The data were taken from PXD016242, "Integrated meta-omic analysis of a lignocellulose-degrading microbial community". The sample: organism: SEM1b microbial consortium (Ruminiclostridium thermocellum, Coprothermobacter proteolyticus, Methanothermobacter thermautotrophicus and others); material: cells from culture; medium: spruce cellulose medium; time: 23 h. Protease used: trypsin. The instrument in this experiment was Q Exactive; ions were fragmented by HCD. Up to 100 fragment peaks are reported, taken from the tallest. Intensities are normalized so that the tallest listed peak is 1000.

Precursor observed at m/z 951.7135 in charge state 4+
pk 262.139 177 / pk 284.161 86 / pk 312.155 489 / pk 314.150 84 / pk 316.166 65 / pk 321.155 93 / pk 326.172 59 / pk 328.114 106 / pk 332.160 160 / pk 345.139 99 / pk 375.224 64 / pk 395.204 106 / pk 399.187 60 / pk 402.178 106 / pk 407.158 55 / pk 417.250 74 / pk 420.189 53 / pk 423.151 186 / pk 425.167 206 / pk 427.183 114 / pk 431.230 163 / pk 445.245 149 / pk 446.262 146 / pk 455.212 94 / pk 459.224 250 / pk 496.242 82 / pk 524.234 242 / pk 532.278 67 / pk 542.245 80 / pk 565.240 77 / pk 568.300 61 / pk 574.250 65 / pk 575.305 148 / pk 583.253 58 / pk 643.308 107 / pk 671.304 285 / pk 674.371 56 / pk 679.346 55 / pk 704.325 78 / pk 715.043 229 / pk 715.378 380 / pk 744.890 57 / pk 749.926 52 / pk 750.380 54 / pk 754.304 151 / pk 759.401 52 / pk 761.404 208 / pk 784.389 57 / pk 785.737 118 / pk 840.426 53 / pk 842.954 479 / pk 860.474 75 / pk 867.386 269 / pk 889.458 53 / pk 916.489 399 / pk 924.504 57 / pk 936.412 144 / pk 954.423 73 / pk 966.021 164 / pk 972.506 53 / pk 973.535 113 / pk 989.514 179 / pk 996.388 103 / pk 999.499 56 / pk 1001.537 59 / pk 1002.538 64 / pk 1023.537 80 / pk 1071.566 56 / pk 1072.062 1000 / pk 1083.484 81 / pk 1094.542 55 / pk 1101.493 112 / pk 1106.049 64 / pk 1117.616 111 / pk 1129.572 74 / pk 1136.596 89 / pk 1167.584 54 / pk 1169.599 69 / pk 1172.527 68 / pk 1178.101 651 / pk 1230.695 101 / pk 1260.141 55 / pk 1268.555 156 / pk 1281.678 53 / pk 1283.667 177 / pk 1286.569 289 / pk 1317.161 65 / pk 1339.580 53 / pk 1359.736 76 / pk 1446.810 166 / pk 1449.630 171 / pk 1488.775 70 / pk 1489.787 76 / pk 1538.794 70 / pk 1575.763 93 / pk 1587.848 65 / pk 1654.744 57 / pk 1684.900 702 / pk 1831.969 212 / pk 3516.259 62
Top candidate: YSGDPSFISFAGGYPDPDVFPVEELKEVSVEALDK
Confidence: 99%
Mass error: +2.8 ppm | Intensity explained: 74% | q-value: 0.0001 | Protein: Aminotransferase, class I (COPRO5265_0556, B5Y814) | Protein positions: 25-59
Matched peaks: 1072.062 [y19^2] | 1684.900 [y15] | 1178.101 [y21^2] | 312.155 [PDV internal] | 842.954 [y15^2] | 916.489 [y16^2] | 715.378 [y19^3 M+1] | 1286.569 [b13] | 671.304 [PDPDVF internal] | 867.386 [b8] | 459.224 [PDVF internal] | 524.234 [PDPDV internal] | 715.043 [y19^3] | 1831.969 [y16] | 761.404 [y7] | 425.167 [PDPD internal] | 423.151 [b4] | 989.514 [y9] | 262.139 [y2] | 1449.630 [b14] | 966.021 [y17^2] | 332.160 [PSF internal] | 1268.555 [b13-H2O] | 754.304 [b7] | 445.245 [PSFI internal] | 575.305 [y5] | 446.262 [y4] | 936.412 [b9-H2O] | 785.737 [y21^3] | 427.183 [DPDV internal] | 1101.493 [b10] | 1117.616 [y10] | 328.114 [DPD internal] | 1230.695 [y11] | 455.212 [PVEE internal] | 314.150 [PSF-H2O internal] | 1083.484 [b10-H2O] | 1023.537 [y18^2] | 1489.787 [y13 M+1] | 1359.736 [y12] | 860.474 [y8] | 1129.572 [y20^2] | 954.423 [b9] | 1488.775 [y13] | 1172.527 [b11] | 532.278 [PSFIS internal] | 1587.848 [y14] | 375.224 [y3] | 568.300 [PVEEL internal] | 326.172 [PVE internal] | 744.890 [y13^2] | 674.371 [y6] | 679.346 [PSFISF internal]